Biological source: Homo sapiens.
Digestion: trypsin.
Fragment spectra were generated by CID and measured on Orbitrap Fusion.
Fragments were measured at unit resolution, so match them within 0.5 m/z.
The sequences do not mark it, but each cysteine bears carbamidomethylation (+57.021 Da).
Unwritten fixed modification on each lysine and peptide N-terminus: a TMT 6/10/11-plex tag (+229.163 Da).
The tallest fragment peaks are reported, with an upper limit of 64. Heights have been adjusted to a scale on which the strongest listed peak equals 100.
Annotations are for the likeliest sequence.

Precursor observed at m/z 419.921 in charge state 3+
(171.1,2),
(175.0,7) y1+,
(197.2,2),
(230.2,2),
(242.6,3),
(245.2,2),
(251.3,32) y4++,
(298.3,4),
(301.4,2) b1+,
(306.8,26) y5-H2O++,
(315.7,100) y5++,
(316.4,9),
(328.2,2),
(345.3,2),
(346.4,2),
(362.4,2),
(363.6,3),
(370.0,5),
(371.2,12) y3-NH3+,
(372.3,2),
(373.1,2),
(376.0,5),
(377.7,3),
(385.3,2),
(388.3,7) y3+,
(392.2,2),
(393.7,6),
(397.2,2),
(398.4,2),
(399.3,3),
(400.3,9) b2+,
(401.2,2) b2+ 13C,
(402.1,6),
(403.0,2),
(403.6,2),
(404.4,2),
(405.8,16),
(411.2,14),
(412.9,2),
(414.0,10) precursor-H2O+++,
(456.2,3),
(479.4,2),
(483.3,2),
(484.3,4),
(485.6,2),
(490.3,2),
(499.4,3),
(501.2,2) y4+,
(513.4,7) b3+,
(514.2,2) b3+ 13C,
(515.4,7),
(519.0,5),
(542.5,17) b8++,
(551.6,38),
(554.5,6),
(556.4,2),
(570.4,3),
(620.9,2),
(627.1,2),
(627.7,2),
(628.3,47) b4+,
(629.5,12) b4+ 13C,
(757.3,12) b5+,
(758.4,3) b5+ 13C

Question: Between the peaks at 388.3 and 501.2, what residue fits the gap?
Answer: Gap 112.9: leucine or isoleucine (L/I), residue mass 113.1.

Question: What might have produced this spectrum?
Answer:
1) AVLDELGRR, probability 0.99